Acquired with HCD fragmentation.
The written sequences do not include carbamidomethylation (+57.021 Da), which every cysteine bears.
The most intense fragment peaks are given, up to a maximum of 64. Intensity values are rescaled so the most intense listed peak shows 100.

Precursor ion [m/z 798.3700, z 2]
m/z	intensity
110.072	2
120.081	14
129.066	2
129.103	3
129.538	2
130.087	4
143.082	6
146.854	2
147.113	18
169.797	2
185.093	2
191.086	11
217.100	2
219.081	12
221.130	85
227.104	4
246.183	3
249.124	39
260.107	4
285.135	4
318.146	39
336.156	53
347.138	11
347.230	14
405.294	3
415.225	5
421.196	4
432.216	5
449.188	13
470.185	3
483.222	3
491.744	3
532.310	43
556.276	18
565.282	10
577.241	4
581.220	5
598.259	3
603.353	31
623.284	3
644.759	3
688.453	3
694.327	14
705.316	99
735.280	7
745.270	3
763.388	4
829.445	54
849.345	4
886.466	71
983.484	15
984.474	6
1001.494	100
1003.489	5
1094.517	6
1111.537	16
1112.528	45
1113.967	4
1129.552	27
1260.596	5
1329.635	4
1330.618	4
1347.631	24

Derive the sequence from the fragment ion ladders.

The precursor's neutral mass is 1594.725 Da, given m/z 798.3700 and charge 2+.

y fragments, read from the C-terminus, starting with one water and one proton (19.018):
y1 147.113: +128.095 = K
y2 246.183: +99.070 = V
y3 347.230: +101.047 = T
y5 532.310: +185.080 = a gap that fits A + N, or G + Q (order open)
y6 603.353: +71.043 = A
y8 829.445: +226.092 = a gap that fits E + P (order open)
y9 886.466: +57.021 = G
y10 1001.494: +115.028 = D
y11 1129.552: +128.058 = Q
y12 1260.596: +131.044 = M
y13 1347.631: +87.035 = S
Delta (MH+ - last y): 248.10 = a gap that fits F + T, or M(+15.99) + T (order open)

b fragments, read from the N-terminus, starting with one proton (1.007):
b2 249.124: +248.117 = a gap that fits F + T (order open)
b3 336.156: +87.032 = S

Result: (248.117 Da)SMQDG(226.092 Da)A(185.080 Da)TVK, incomplete where a mass is shown.

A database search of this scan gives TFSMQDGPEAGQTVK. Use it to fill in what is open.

TF accounts for the 248.117 gap (calc. 248.116).
PE accounts for the 226.092 gap (calc. 226.095).
GQ accounts for the 185.080 gap (calc. 185.080).
Calculated mass 1594.730 Da; observed 1594.725 Da.

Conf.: very likely, 90%
Peak assignments: imm. F (120.081); internal AG (129.066); y1-H2O (129.103); y1-NH3 (130.087); y1 (147.113); internal SM-CO (191.086); internal SM (219.081); a2 (221.130); internal PE (227.104); y2 (246.183); b2 (249.124); internal MQ (260.107); b3-H2O (318.146); b3 (336.156); internal SMQ (347.138); y3 (347.230); y8 2+ (415.225); b4-H2O (449.188); internal PEAGQ (483.222); y5 (532.310); y11-H2O 2+ (556.276); y11 2+ (565.282); b5-H2O (577.241); y6 (603.353); y8 (829.445); y9 (886.466); y10-H2O (983.484); y10-NH3 (984.474); y10 (1001.494); y11-H2O (1111.537); y11-NH3 (1112.528); y11 (1129.552); y12 (1260.596); y13 (1347.631)